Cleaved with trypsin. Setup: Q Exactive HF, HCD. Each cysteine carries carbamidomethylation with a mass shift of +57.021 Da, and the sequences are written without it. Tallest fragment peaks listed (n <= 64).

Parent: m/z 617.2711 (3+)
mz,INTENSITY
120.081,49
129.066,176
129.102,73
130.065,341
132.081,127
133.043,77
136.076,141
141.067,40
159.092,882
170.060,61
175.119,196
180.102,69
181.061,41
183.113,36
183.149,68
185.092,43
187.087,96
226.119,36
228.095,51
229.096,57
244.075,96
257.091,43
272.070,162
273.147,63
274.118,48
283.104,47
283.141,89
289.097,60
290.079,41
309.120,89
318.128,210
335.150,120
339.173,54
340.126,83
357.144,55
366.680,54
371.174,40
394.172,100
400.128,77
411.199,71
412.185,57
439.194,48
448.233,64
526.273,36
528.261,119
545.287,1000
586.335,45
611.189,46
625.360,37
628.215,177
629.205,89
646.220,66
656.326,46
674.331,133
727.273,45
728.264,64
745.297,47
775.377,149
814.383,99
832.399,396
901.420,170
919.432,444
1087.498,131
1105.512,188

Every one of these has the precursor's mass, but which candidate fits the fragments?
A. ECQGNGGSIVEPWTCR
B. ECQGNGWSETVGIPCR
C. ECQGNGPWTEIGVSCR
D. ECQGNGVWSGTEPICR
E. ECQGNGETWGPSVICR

Selected: D, ECQGNGVWSGTEPICR.

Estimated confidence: 0.99
Explained peaks: 545.29 is y4 | 159.09 is immonium W | 919.43 is y8 | 832.40 is y7 | 175.12 is y1 | 1105.51 is y9 | 628.22 is b6-H2O | 901.42 is y8-H2O | 272.07 is b2-H2O | 775.38 is y6 | 674.33 is y5 | 1087.50 is y9-H2O | 335.15 is y2 | 528.26 is y4-NH3 | 814.38 is y7-H2O | 629.21 is b6-NH3 | 133.04 is immonium C(cam) | 400.13 is b3-H2O | 646.22 is b6 | 728.26 is b7-NH3 | 448.23 is y3 | 273.15 is y4(2+) | 289.10 is int. CQ | 229.10 is int. GNG | 274.12 is int. WS | 745.30 is b7 | 290.08 is b2 | 371.17 is int. PIC